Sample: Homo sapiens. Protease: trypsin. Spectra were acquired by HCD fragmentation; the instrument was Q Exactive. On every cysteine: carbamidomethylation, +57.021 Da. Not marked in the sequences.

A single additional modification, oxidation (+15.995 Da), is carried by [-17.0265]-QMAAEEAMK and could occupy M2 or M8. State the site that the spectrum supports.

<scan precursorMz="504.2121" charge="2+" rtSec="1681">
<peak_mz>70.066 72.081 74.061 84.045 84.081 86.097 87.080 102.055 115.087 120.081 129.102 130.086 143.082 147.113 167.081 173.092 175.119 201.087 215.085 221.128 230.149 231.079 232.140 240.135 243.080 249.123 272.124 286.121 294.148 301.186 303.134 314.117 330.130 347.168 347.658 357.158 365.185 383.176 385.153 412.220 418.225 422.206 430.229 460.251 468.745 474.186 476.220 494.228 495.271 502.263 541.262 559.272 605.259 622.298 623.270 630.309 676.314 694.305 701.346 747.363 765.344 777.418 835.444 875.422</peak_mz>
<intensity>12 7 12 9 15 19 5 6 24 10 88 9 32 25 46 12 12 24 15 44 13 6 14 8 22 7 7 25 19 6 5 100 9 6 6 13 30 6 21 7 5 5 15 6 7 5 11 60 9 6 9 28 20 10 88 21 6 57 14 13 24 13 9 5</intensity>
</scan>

A fit to b3 at 314.117, y4 at 494.228 and y5 at 623.270 is obtained with M8 and not with M2. The site is M8, and the peptide is written [-17.0265]-QMAAEEAM[+15.9949]K.

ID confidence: very high
Fragment assignments: y1 = 147.11 | y2 = 294.15 | y3 = 365.19 | y4 = 494.23 | y5 = 623.27 | y6 = 694.31 | y6²⁺ = 347.66 | y7 = 765.34 | y7²⁺ = 383.18 | b2 = 243.08 | b3 = 314.12 | b4 = 385.15 | y1-H2O = 129.10 | y1-NH3 = 130.09 | y2-CH4SO = 230.15 | y3-CH4SO = 301.19 | y4-CH4SO = 430.23 | y4-H2O = 476.22 | y5-CH4SO = 559.27 | y5-H2O = 605.26 | y5-H2O²⁺ = 303.13 | y6-CH4SO = 630.31 | y7-CH4SO = 701.35 | a1 = 84.05 | a2 = 215.09 | a3 = 286.12 | a4 = 357.16 | internal AA-CO = 115.09 | internal AA = 143.08 | internal AE-CO = 173.09 | internal AE = 201.09 | internal AAE = 272.12 | internal AEE = 330.13 | imm(K-NH3) = 84.08 | imm(E) = 102.06